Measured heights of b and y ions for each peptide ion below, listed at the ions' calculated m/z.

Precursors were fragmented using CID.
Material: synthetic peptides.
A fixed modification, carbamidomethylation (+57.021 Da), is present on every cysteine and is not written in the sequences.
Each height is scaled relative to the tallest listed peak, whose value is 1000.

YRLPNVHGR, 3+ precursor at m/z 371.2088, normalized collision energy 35
(175.1190 588) "y1"
(185.1033 706) "y3++"
(217.1315 59) "b3++"
(232.1404 1000) "y2"
(234.6375 294) "y4++"
(265.6579 118) "b4++"
(291.6590 39) "y5++"
(320.1717 157) "b2"
(322.6794 294) "b5++"
(340.1854 177) "y6++"
(396.7274 137) "y7++"
(433.2558 392) "b3"
(440.7430 157) "b7++"
(468.2677 353) "y4"
(469.2538 98) "b8++"
(474.7780 59) "y8++"
(530.3085 274) "b4"
(582.3107 78) "y5"
(644.3515 1000) "b5"
(743.4199 294) "b6"

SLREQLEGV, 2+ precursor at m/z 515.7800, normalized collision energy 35
(175.1077 207) "y2"
(201.1234 61) "b2"
(243.6372 24) "b4++"
(304.1503 110) "y3"
(357.2245 110) "b3"
(364.2085 232) "b6++"
(417.2344 573) "y4"
(428.7298 268) "b7++"
(457.2405 1000) "b8++"
(472.2640 110) "y8++"
(486.2671 98) "b4"
(614.3256 232) "b5"
(674.3356 24) "y6"
(727.4097 354) "b6"
(830.4366 61) "y7"
(856.4523 671) "b7"
(913.4738 134) "b8"

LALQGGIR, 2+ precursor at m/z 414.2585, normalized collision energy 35
(175.1190 40) "y1"
(185.1284 360) "b2"
(265.6559 30) "y5++"
(288.2030 30) "y2"
(298.2125 190) "b3"
(322.1979 1000) "y6++"
(345.2245 90) "y3"
(357.7165 70) "y7++"
(402.2459 720) "y4"
(426.2711 120) "b4"
(483.2926 30) "b5"
(530.3045 580) "y5"
(540.3140 10) "b6"
(643.3886 720) "y6"
(653.3981 20) "b7"
(714.4257 130) "y7"

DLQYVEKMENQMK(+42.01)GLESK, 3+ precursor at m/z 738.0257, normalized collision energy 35
(229.1183 30) "b2"
(234.1448 40) "y2"
(352.2029 20) "y6++"
(357.1768 100) "b3"
(363.1874 60) "y3"
(417.7231 20) "y7++"
(438.7267 10) "b7++"
(476.2715 30) "y4"
(481.7524 20) "y8++"
(504.2469 20) "b8++"
(520.2402 100) "b4"
(533.2930 310) "y5"
(538.7739 70) "y9++"
(568.7682 30) "b9++"
(603.2952 50) "y10++"
(619.3086 120) "b5"
(625.7897 40) "b10++"
(668.8154 30) "y11++"
(689.8190 160) "b11++"
(703.3985 230) "y6"
(748.3512 40) "b6"
(755.3392 70) "b12++"
(797.3842 310) "y13++"
(834.4390 170) "y7"
(840.3920 160) "b13++"
(846.9184 300) "y14++"
(868.9028 90) "b14++"
(876.4462 40) "b7"
(925.4448 100) "b15++"
(928.4501 1000) "y15++"
(962.4976 40) "y8"
(989.9661 90) "b16++"
(992.4794 360) "y16++"
(1007.4866 40) "b8"
(1033.4821 70) "b17++"
(1049.0214 10) "y17++"
(1076.5405 50) "y9"
(1136.5293 60) "b9"
(1205.5830 10) "y10"
(1250.5721 30) "b10"
(1378.6307 20) "b11"

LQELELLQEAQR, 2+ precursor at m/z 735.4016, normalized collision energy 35
(242.1499 110) "b2"
(303.1775 150) "y2"
(371.1925 160) "b3"
(372.7036 280) "y6++"
(374.2146 260) "y3"
(429.2456 10) "y7++"
(484.2766 160) "b4"
(493.7669 10) "y8++"
(503.2572 610) "y4"
(550.3090 20) "y9++"
(613.3192 210) "b5"
(614.8303 60) "y10++"
(631.3158 770) "y5"
(678.8595 130) "y11++"
(726.4033 1000) "b6"
(744.3999 510) "y6"
(839.4873 360) "b7"
(857.4839 400) "y7"
(967.5459 410) "b8"
(986.5266 350) "y8"
(1096.5885 300) "b9"
(1099.6106 190) "y9"
(1167.6256 130) "b10"
(1228.6532 310) "y10"
(1295.6842 120) "b11"

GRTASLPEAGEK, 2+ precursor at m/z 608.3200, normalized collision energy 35
(214.1299 60) "b2"
(276.1554 40) "y2"
(315.1775 60) "b3"
(315.6583 20) "y6++"
(333.1768 190) "y3"
(342.1954 20) "b7++"
(372.2003 10) "y7++"
(386.2146 140) "b4"
(404.2140 760) "y4"
(406.7167 30) "b8++"
(442.2352 70) "b9++"
(451.2349 50) "y9++"
(470.7460 30) "b10++"
(473.2467 70) "b5"
(501.7588 70) "y10++"
(533.2566 100) "y5"
(535.2673 100) "b11++"
(579.8093 210) "y11++"
(586.3307 1000) "b6"
(630.3093 560) "y6"
(683.3835 40) "b7"
(743.3934 130) "y7"
(812.4261 860) "b8"
(830.4254 90) "y8"
(883.4632 280) "b9"
(901.4625 100) "y9"
(940.4847 200) "b10"
(1002.5102 150) "y10"
(1069.5272 600) "b11"

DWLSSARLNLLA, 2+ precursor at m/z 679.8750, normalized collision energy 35
(203.1390 20) "y2"
(302.1135 30) "b2"
(316.2231 10) "y3"
(415.1976 30) "b3"
(502.2296 20) "b4"
(522.2671 20) "b9++"
(529.3218 30) "y10++"
(543.3501 20) "y5"
(578.8091 400) "b10++"
(589.2617 10) "b5"
(622.3615 50) "y11++"
(635.3511 1000) "b11++"
(660.2988 20) "b6"
(699.4512 20) "y6"
(770.4883 20) "y7"
(816.3999 30) "b7"
(857.5203 50) "y8"
(929.4839 40) "b8"
(944.5524 70) "y9"
(1043.5269 50) "b9"
(1057.6365 30) "y10"
(1156.6110 170) "b10"

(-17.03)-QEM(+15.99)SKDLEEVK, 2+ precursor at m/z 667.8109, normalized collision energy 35
(241.0819 40) "b2"
(246.1812 540) "y2"
(375.2238 210) "y3"
(388.1173 330) "b3"
(430.7398 30) "y7++"
(474.2558 50) "y8++"
(475.1493 110) "b4"
(480.7026 30) "b8++"
(504.2664 210) "y4"
(545.2239 40) "b9++"
(547.7736 400) "y9++"
(594.7581 10) "b10++"
(603.2443 90) "b5"
(612.2949 20) "y10++"
(617.3505 810) "y5"
(718.2712 530) "b6"
(732.3774 1000) "y6"
(831.3553 190) "b7"
(860.4724 230) "y7"
(947.5044 290) "y8"
(960.3979 270) "b8"
(1089.4404 630) "b9"
(1094.5398 50) "y9"
(1188.5089 260) "b10"

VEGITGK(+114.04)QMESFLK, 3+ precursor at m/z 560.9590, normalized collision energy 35
(229.1183 140) "b2"
(286.1397 30) "b3"
(399.2238 30) "b4"
(400.2191 20) "b7++"
(441.7231 20) "y7++"
(464.2484 20) "b8++"
(494.2973 40) "y4"
(500.2715 20) "b5"
(529.7686 20) "b9++"
(591.3028 70) "y9++"
(623.3399 50) "y5"
(641.8267 220) "y10++"
(698.3687 40) "y11++"
(711.3401 10) "b12++"
(726.8794 1000) "y12++"
(754.3804 70) "y6"
(767.8821 10) "b13++"
(791.4007 130) "y13++"
(799.4308 10) "b7"
(882.4390 30) "y7"

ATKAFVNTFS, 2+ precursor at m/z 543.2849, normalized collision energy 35
(173.0921 25) "b2"
(253.1183 165) "y2"
(301.1870 127) "b3"
(354.1660 139) "y3"
(372.2242 139) "b4"
(417.2294 228) "b8++"
(457.2425 38) "y8++"
(468.2089 912) "y4"
(490.7636 962) "b9++"
(507.7664 76) "y9++"
(519.2925 380) "b5"
(567.2773 266) "y5"
(618.3610 1000) "b6"
(714.3457 190) "y6"
(732.4039 329) "b7"
(785.3828 165) "y7"
(833.4516 519) "b8"
(913.4778 101) "y8"
(980.5200 139) "b9"

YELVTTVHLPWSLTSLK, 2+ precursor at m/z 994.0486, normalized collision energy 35
(293.1132 30) "b2"
(347.2289 10) "y3"
(406.1973 60) "b3"
(448.2766 50) "y4"
(505.2657 40) "b4"
(561.3607 20) "y5"
(591.3375 30) "y10++"
(606.3134 20) "b5"
(648.3926 40) "y6"
(691.3956 10) "y12++"
(707.3610 30) "b6"
(741.9194 120) "y13++"
(770.4139 80) "b13++"
(791.4536 80) "y14++"
(806.4294 40) "b7"
(834.4720 30) "y7"
(847.9956 200) "y15++"
(912.5169 30) "y16++"
(920.9958 30) "b16++"
(931.5247 1000) "y8"
(943.4883 210) "b8"
(1044.6088 350) "y9"
(1056.5724 490) "b9"
(1153.6252 20) "b10"
(1181.6677 690) "y10"
(1280.7361 160) "y11"
(1339.7045 20) "b11"
(1381.7838 170) "y12"
(1426.7366 20) "b12"
(1482.8315 180) "y13"
(1539.8206 30) "b13"
(1581.8999 20) "y14"
(1640.8683 20) "b14"
(1840.9844 20) "b16"

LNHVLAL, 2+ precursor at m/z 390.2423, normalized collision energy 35
(132.1019 300) "y1"
(203.1390 350) "y2"
(228.1343 30) "b2"
(316.2231 50) "y3"
(324.6950 120) "b6++"
(333.7003 30) "y6++"
(365.1932 40) "b3"
(415.2915 20) "y4"
(464.2616 100) "b4"
(552.3504 120) "y5"
(577.3456 550) "b5"
(648.3828 1000) "b6"
(666.3933 40) "y6"